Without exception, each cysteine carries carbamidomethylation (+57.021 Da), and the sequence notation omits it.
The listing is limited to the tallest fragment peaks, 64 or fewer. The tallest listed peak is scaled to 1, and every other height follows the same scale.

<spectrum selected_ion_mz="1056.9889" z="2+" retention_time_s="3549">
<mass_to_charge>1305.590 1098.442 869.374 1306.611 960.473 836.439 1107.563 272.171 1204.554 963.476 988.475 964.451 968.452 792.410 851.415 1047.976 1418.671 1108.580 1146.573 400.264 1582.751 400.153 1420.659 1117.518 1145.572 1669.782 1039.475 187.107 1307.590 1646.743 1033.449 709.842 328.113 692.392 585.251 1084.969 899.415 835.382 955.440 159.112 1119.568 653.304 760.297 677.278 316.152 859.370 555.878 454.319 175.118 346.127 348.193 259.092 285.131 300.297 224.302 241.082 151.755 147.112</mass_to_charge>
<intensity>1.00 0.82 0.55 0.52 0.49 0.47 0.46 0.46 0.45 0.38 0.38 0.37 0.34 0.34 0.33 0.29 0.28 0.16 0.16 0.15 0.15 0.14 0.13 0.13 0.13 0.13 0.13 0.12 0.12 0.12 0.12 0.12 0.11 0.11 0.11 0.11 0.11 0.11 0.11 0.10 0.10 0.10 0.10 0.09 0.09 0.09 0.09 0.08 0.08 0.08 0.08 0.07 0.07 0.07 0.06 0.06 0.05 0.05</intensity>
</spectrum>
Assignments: {"y(10)": 1305.59, "y(2)": 272.17, "y(9)": 1204.55, "y(7)": 988.48, "y(6)": 851.42, "p-18^2": 1047.98, "y(11)": 1418.67, "y(3)": 400.26, "y(8)": 1117.52, "b(2)": 187.11, "y(11)^2": 709.84, "y(14)^2": 899.42, "a(2)": 159.11, "y(10)^2": 653.30, "b(6)-18": 677.28, "b(3)": 316.15, "y(1)": 175.12}
Top hit: SVEESYITSEHCYQKPR
Reliability: 0.99
Other contenders: none
Backbone bonds with an ion: 11 of 16
From protein: PHD finger protein 20 (PHF20, Q9BVI0)
Protein's organism: Homo sapiens
Residues whose order the peaks leave open: S1-V2, E4-Y6, C12-Q14

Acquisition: Sample source (organism): Homo sapiens. Sample details: strain: K562; treatment: none (nuclear proteome); extract: nuclear extract, FASP digest; method: label-free, SAX fractionation; fraction: SAX pH 8. Proteolysis was carried out with trypsin. The fragmentation method was HCD.